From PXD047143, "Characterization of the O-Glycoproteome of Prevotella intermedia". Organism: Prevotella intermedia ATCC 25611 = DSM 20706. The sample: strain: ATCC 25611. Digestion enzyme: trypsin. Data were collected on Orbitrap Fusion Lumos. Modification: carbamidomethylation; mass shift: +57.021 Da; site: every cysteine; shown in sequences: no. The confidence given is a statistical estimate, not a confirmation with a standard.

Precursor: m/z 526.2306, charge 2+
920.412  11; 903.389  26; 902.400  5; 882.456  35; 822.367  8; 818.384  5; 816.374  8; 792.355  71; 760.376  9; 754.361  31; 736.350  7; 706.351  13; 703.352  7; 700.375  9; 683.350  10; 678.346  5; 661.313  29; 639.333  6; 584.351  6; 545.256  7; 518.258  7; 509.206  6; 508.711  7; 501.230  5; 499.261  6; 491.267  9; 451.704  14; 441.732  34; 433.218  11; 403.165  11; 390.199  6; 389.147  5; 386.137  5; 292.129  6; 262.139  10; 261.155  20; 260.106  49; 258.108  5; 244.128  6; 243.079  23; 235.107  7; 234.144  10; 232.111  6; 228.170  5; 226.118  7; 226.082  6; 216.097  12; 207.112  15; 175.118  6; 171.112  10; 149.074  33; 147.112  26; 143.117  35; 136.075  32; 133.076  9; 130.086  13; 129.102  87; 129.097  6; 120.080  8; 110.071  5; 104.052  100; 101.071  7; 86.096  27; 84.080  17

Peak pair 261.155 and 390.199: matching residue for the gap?
The step is 129.044; glutamate (E) has residue mass 129.043 and matches it.

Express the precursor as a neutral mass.
1050.447 Da, where the mass equals 2 times (m/z − 1.00728).

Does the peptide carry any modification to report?
Yes, record methylation on E4.

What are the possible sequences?
MQME[Methyl]QENK, 0.90

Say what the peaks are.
[(84.080, "Imm-K-NH3"), (101.071, "Imm-Q"), (104.052, "Imm-M"), (129.102, "y1-H2O"), (130.086, "y1-NH3"), (147.112, "y1"), (232.111, "a2"), (243.079, "b2-NH3"), (244.128, "y2-NH3"), (258.108, "int QE"), (260.106, "b2"), (261.155, "y2"), (390.199, "y3"), (403.165, "int QME[Methyl]"), (451.704, "y7-H2O(2+)"), (501.230, "y4-NH3"), (518.258, "y4"), (661.313, "y5"), (792.355, "y6"), (902.400, "y7-H2O"), (903.389, "y7-NH3"), (920.412, "y7")]

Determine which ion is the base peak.
That's Imm-M at m/z 104.052, in other words the immonium ion of methionine.

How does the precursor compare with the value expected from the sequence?
The deviation from the calculated m/z of 526.2310 is -0.7 ppm.

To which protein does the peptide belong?
Polysaccharide biosynthesis/export protein (PIOMA14_I_0091, A0A0S3UGE9), residues 698 to 705 (shared; other genes: 12).